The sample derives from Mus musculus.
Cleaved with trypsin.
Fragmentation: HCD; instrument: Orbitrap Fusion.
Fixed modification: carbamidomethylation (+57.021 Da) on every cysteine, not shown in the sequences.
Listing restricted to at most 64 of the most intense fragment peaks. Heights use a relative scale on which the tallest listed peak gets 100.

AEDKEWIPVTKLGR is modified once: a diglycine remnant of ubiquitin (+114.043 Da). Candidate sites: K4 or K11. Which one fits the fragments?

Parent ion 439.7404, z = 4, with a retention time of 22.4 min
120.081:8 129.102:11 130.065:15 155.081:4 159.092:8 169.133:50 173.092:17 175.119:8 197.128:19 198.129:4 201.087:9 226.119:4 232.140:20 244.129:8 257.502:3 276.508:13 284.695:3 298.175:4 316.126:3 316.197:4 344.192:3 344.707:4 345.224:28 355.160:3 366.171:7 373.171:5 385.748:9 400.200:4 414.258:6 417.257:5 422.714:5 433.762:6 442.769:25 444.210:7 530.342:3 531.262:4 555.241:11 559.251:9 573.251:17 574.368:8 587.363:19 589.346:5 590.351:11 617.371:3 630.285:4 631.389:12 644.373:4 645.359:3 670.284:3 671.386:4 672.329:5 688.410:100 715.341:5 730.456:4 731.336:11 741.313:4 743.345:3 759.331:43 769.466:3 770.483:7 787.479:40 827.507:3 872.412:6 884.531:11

The site is K11, that is, AEDKEWIPVTK[+114.0429]LGR. The ions y(5) at 688.410, b(6) at 759.331 and y(6) at 787.479 fit K11 and not K4.

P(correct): 0.99
Annotation: 159.092 -> immonium W, 169.133 -> int(PV-28), 173.092 -> a(2), 175.119 -> y(1), 197.128 -> int(PV), 201.087 -> b(2), 232.140 -> y(2), 244.129 -> int(DK), 298.175 -> int(PVT), 316.126 -> int(EW), 316.197 -> int(TK[+114.0429]-28), 344.192 -> int(TK[+114.0429]), 344.707 -> y(5)(2+), 345.224 -> y(3), 355.160 -> int(EDK-18), 373.171 -> int(EDK), 433.762 -> y(7)-18(2+), 442.769 -> y(7)(2+), 444.210 -> b(4), 555.241 -> b(5)-18, 559.251 -> int(DKEW), 573.251 -> b(5), 587.363 -> y(4), 671.386 -> y(5)-17, 688.410 -> y(5), 731.336 -> a(6), 741.313 -> b(6)-18, 759.331 -> b(6), 769.466 -> y(6)-18, 787.479 -> y(6), 872.412 -> b(7), 884.531 -> y(7)